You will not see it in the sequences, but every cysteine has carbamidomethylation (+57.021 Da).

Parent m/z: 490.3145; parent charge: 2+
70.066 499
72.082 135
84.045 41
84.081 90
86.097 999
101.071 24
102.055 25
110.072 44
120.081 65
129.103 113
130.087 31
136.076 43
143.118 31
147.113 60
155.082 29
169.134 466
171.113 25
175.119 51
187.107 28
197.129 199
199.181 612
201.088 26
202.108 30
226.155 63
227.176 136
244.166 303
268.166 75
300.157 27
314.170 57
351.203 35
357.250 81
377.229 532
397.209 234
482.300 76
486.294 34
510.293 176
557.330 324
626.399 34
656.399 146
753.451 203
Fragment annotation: 86.097 is immonium L/I | 199.181 is a2 | 377.229 is y7++ | 70.066 is immonium P | 169.134 is int(PV-CO) | 557.330 is y5 | 244.166 is y2 | 397.209 is int(PVAE) | 753.451 is y7 | 197.129 is int(PV) | 510.293 is int(PVAEL) | 656.399 is y6 | 227.176 is b2 | 72.082 is immonium V | 129.103 is y1-H2O | 84.081 is immonium K-NH3 | 357.250 is y3 | 268.166 is int(PVA) | 226.155 is y2-H2O | 147.113 is y1 | 314.170 is int(AEL) | 84.045 is immonium E-H2O | 486.294 is y4 | 130.087 is y1-NH3 | 143.118 is int(VA-CO) | 300.157 is int(VAE) | 201.088 is int(AE) | 102.055 is immonium E | 171.113 is int(VA)
Leading candidate: ILPVAELPK (prob. 0.99)
Error: +3.1 ppm; Bond coverage: 7 of 8; Observed mass: 978.614 Da

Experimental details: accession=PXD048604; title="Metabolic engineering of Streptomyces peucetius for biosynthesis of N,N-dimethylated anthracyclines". Species: Streptomyces peucetius subsp. caesius. Digestion of the proteins employed trypsin. Instrument: Q Exactive HF (fragmentation by HCD).